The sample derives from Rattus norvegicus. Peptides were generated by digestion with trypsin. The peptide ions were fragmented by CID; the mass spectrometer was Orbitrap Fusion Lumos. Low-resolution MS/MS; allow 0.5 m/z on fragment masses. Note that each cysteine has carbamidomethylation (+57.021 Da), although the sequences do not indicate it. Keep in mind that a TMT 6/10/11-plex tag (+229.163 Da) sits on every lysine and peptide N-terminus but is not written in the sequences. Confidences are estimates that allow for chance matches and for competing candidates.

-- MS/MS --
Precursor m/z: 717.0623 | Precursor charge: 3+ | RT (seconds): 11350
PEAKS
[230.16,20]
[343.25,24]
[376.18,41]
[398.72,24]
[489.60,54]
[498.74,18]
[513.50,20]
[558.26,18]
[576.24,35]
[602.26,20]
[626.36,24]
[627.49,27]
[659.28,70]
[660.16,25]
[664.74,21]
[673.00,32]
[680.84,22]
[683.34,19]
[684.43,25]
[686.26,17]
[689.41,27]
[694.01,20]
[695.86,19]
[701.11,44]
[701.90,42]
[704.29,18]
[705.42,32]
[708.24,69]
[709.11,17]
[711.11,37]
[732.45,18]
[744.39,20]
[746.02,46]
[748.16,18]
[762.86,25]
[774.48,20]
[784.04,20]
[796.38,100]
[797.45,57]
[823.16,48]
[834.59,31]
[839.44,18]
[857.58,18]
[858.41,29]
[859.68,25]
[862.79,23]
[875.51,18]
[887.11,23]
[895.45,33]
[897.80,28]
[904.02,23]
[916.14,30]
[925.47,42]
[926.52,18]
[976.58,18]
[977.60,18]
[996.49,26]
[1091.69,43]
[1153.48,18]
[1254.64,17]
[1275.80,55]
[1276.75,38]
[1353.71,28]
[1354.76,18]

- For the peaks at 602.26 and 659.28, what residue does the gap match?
  With a residue mass of 57.02, glycine (G) matches the gap of 57.02.

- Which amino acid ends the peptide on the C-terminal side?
  Arginine, i.e. R.

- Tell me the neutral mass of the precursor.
  From (m/z − 1.00728) × 3 we get 2148.165 Da.

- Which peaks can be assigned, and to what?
  602.26: y6, 659.28: y7, 925.47: y9, 1153.48: y11, 1254.64: y12, 489.60: y14+++, 762.86: y15++, 875.51: y17++, 904.02: y18++, 343.25: b1, 626.36: b4, 683.34: b5, 895.45: b7, 996.49: b8, 746.02: b12++, 774.48: b13++, 859.68: b15++, 916.14: b16++, 398.72: y8++ or b6++, 796.38: y8 or b6, 1353.71: b11 or y13, 711.11: precursor-H2O+++, 660.16: y7 M+1, 926.52: y9 M+1

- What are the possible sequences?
  IGPEGLVTEVEHGGILGSR 99%

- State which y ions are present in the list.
  y6, y7, y9, y11, y12, y14, y15, y17 and y18.

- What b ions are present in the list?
  b1, b4, b5, b7, b8, b12, b13, b15 and b16.

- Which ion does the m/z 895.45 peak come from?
  m/z 895.45 is labelled b7, which refers to the first 7 residues (IGPEGLV), charge 1+.

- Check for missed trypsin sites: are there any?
  Missed sites: 0.